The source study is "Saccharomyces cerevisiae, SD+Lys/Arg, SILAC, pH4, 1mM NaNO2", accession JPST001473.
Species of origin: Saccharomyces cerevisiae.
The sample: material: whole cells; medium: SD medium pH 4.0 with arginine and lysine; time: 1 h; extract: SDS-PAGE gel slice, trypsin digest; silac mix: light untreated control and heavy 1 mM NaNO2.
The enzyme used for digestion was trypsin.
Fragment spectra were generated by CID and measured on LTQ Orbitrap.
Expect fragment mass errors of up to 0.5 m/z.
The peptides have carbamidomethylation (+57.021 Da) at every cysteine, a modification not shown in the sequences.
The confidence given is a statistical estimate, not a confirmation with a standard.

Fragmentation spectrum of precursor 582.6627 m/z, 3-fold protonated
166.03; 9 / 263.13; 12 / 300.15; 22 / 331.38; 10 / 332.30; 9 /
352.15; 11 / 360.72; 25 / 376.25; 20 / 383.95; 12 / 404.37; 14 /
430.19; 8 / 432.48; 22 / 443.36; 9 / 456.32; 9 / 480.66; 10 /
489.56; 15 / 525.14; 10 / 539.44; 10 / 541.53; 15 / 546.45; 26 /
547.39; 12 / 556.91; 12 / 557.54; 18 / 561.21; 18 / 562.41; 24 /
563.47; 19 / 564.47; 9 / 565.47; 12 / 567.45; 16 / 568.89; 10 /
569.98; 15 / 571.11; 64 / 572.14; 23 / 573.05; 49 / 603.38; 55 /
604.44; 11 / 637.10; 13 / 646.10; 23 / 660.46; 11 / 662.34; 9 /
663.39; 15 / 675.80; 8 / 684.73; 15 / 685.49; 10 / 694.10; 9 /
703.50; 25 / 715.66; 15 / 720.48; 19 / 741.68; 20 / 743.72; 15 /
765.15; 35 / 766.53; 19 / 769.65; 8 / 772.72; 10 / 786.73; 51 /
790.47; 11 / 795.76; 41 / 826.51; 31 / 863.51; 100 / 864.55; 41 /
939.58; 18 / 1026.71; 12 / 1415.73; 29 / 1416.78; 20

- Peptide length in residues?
  Length: 15 residues.

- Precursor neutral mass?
  The value is 1744.966 Da, the product of (m/z − 1.00728) and 3.

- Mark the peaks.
  331.38 → y2
720.48 → y5
360.72 → y5^2+
404.37 → y6^2+
489.56 → y8^2+
525.14 → y9^2+
646.10 → y11^2+
300.15 → b3
456.32 → b4
826.51 → b8
939.58 → b9
1026.71 → b10
562.41 → b11^2+
1415.73 → b13
786.73 → b14^2+
376.25 → b7-H2O^2+
1416.78 → b13 iso1

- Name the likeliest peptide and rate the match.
  SLVREIAGLSPYERR (0.99)

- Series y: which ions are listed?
  y2, y5, y6, y8, y9 and y11.

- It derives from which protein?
  Large ribosomal subunit protein eL36A (RPL36A, P05745), residues 42 to 56 (shared; other genes: 1).

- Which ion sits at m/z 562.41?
  Identity of m/z 562.41: b11^2+ - the first 11 residues (SLVREIAGLSP), charge 2+.